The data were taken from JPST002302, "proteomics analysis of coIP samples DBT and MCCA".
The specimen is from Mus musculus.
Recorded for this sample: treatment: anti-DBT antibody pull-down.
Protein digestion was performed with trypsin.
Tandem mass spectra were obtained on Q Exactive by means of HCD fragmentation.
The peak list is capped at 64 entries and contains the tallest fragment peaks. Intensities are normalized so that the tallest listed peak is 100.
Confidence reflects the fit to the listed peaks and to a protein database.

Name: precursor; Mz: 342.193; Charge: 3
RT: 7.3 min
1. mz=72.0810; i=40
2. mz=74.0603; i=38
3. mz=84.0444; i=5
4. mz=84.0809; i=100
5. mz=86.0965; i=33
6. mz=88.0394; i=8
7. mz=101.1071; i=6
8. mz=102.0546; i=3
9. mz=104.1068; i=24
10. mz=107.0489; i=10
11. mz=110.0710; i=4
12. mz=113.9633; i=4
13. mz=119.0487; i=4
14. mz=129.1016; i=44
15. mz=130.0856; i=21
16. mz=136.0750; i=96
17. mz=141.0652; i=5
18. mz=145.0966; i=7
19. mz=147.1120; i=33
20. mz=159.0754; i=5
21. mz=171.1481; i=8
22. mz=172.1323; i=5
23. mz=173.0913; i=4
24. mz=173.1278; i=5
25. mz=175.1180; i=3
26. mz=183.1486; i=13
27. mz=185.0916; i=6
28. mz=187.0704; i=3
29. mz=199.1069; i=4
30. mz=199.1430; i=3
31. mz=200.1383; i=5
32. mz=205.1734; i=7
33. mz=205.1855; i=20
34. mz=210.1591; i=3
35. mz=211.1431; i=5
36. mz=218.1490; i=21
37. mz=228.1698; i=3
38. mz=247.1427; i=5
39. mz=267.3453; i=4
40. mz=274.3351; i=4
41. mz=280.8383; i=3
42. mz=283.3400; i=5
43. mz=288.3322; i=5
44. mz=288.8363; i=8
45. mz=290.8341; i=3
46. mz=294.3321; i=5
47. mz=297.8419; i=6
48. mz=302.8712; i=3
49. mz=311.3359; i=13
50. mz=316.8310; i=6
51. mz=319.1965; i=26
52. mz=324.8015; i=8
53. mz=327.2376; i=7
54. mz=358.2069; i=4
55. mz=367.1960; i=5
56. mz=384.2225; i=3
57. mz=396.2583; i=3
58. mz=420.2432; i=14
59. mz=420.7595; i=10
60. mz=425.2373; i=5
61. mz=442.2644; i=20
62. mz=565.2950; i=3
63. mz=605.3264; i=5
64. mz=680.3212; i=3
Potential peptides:
1) KVVDYTTAK (0.99)
Mods: none; Calculated mass: 1023.5601 Da; Matched intensity: 66%; Bond coverage: 7 of 8; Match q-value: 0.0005; Protein match: Ras-related protein Rab-1A (Rab1a, P62821); Location: 132-140; Protein's organism: Mus musculus; Neutral mass: 1023.557 Da
Marked peaks: 72.0810 is V immonium, 74.0603 is y1++, 84.0809 is K-NH3 immonium, 88.0394 is D immonium, 101.1071 is a1, 129.1016 is y1-H2O, 130.0856 is y1-NH3, 136.0750 is Y immonium, 145.0966 is int TA-CO, 147.1120 is y1, 171.1481 is int VV-CO, 173.0913 is int TA, 199.1430 is int VV, 200.1383 is y2-H2O, 210.1591 is b2-H2O, 211.1431 is b2-NH3, 218.1490 is y2, 228.1698 is b2, 319.1965 is y3, 327.2376 is b3, 420.2432 is y4, 425.2373 is b4-NH3, 442.2644 is b4, 565.2950 is y5-H2O, 605.3264 is b5, 680.3212 is y6-H2O